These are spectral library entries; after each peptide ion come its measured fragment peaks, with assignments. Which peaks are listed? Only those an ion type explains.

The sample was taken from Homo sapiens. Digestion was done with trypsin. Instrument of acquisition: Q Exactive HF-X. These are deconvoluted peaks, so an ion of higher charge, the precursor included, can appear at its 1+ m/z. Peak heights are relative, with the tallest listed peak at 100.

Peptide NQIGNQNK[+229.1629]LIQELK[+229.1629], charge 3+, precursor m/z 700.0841
230.171 [100] cleaved tag
243.109 [92] b(2)
376.277 [52] y(1)
746.463 [49] y(4)
1743.058 [45] y(11)
226.083 [43] b(2)-NH3
489.361 [37] y(2)
618.404 [28] y(3)
859.548 [25] y(5)
1856.143 [23] y(12)
356.194 [16] b(3)
729.436 [16] y(4)-NH3
1443.934 [14] y(8)
1329.891 [11] y(7)
972.634 [11] y(6)
1726.033 [9] y(11)-NH3
101.071 [8] Imm-Q
472.309 [7] NK[+229.1629] internal
1571.995 [7] y(9)
215.114 [7] a(2)
1686.038 [6] y(10)
339.167 [5] b(3)-NH3
728.452 [5] y(4)-H2O
1838.121 [5] y(12)-H2O
1554.966 [5] y(9)-NH3
585.395 [4] NK[+229.1629]L internal
225.099 [4] b(2)-H2O
242.150 [4] QI internal
364.730 [4] y(4)-H2O^2
396.189 [3] b(4)-NH3
Match confidence: 0.99